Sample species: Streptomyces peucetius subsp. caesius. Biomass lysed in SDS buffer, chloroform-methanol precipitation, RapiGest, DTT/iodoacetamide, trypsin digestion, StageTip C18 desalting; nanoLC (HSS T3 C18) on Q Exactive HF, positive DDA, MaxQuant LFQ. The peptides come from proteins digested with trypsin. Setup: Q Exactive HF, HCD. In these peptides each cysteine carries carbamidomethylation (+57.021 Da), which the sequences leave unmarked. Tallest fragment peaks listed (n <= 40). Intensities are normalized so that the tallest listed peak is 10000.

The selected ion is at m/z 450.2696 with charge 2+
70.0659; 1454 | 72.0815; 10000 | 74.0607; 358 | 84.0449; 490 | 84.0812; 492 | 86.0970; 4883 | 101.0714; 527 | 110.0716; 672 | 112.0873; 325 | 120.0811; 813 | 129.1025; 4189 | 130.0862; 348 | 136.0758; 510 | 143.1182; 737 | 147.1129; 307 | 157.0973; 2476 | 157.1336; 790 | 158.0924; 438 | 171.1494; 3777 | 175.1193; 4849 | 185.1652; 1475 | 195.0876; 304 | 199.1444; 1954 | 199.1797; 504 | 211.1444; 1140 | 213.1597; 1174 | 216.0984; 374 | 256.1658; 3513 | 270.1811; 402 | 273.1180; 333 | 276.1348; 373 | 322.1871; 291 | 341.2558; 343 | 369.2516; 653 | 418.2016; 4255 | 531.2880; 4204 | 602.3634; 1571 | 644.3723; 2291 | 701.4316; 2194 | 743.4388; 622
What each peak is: y1 (175.1193), y4 (418.2016), y5 (531.2880), y6 (644.3723), y7 (743.4388), b2 (157.0973), b3 (256.1658), b4 (369.2516), y1-NH3 (158.0924), y2-NH3 (273.1180), a2 (129.1025), a4 (341.2558), internal VV-CO (171.1494), internal VL-CO (185.1652), internal VV (199.1444), internal VL (213.1597), imm V (72.0815), imm L/I (86.0970), imm R-NH3 (112.0873)
Sequence: GVVLIGADR (0.99)
Calculated monoisotopic mass: 898.5236 Da; Precursor mass error: +1.1 ppm; Matched intensity: 78%; Cleavages seen: 5 of 8; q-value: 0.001; Species: Streptomyces peucetius